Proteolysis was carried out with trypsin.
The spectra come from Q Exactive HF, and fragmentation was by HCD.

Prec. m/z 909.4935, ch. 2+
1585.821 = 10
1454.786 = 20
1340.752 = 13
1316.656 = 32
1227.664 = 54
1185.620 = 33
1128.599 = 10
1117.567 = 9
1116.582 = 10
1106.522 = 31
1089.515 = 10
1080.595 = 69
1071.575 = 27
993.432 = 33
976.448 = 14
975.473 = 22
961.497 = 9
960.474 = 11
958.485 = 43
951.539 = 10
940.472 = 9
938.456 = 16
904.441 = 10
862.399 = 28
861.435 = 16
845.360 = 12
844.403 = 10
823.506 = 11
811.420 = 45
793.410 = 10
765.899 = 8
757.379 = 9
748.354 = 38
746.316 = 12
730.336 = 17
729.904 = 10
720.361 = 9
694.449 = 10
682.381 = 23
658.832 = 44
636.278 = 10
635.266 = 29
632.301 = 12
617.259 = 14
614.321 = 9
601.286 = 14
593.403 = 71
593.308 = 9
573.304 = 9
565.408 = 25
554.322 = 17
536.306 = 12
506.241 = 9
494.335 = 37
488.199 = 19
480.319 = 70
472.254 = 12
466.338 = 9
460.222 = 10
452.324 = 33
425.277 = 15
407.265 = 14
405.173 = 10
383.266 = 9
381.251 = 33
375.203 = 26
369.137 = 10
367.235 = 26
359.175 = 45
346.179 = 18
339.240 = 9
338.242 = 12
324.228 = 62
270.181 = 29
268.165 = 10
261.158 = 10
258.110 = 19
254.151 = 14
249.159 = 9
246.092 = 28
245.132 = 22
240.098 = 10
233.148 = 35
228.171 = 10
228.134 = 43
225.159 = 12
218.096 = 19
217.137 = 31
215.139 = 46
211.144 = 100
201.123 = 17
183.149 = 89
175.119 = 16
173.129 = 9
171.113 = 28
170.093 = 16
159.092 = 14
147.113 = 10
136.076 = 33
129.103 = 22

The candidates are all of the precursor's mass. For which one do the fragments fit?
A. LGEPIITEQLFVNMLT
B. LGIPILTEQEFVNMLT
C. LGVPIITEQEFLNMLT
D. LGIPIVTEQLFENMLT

Result: C, LGVPIITEQEFLNMLT. b and y ions matched: 5 for A, 7 for B, 13 for C and 11 for D.

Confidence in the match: high, 99%
Ion assignments: {"y2": 233.15, "b2": 171.11, "b3": 270.18, "b4": 367.24, "b5": 480.32, "b6": 593.40, "b7": 694.45, "b9": 951.54, "b10": 1080.60, "b11": 1227.66, "b12": 1340.75, "b13": 1454.79, "b14": 1585.82, "y2-18": 215.14, "y3-18": 346.18, "y4-18": 460.22, "y5-18": 573.30, "y9-18": 1106.52, "a4": 339.24, "a5": 452.32, "a6": 565.41, "internal GVP": 254.15, "internal PII": 324.23, "internal LNM": 359.18, "internal FLN": 375.20, "internal PIIT": 425.28, "internal TEQE": 488.20, "internal FLNM": 506.24, "internal PIITE": 554.32, "internal PIITEQ": 682.38}